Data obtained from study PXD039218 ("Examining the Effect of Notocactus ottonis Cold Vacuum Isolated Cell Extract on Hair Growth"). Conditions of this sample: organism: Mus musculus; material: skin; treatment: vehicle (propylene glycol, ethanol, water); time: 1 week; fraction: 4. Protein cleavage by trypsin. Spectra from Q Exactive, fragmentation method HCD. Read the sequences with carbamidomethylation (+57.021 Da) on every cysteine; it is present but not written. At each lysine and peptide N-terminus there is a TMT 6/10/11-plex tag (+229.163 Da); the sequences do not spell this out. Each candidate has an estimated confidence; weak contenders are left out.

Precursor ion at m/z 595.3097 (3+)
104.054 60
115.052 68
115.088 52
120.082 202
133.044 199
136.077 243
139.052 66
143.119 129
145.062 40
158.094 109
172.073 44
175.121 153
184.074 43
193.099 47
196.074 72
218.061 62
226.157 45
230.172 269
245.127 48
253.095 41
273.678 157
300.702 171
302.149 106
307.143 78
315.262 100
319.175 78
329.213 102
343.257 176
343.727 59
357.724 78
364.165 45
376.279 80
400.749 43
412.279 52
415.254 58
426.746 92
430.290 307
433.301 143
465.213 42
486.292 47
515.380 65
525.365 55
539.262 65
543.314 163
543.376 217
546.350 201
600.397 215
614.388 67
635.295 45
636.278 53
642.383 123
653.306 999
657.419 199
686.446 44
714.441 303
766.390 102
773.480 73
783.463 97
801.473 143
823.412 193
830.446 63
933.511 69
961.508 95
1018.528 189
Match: ISIGGGSCGIGGGYGSR, 99%
Mods: only the fixed ones
Formula: C71[13C]4H123N22[15N]O25S
Share of listed intensity explained: 68%
Backbone bonds with an ion: 13 of 16
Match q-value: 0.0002
Stretches of unproven order: G13-Y14, G15-S16
Ion assignments:
ion	m/z
int(GG)	115.052
C(cam) immonium	133.044
Y immonium	136.077
int(GS)	145.062
y1-NH3	158.094
int(GGG)	172.073
y1	175.121
int(CG)	218.061
cleaved tag	230.172
y2-NH3	245.127
y3-NH3	302.149
a1	315.262
y3	319.175
b1	343.257
b2-H2O	412.279
b2	430.290
y4-NH3	465.213
a3	515.380
b3-H2O	525.365
y5	539.262
b3	543.376
b4	600.397
y7-H2O	635.295
y7-NH3	636.278
y7	653.306
b5	657.419
a6	686.446
b6	714.441
y8	766.390
a7	773.480
b7-H2O	783.463
b7	801.473
y9	823.412
a8	933.511
b8	961.508
b9	1018.528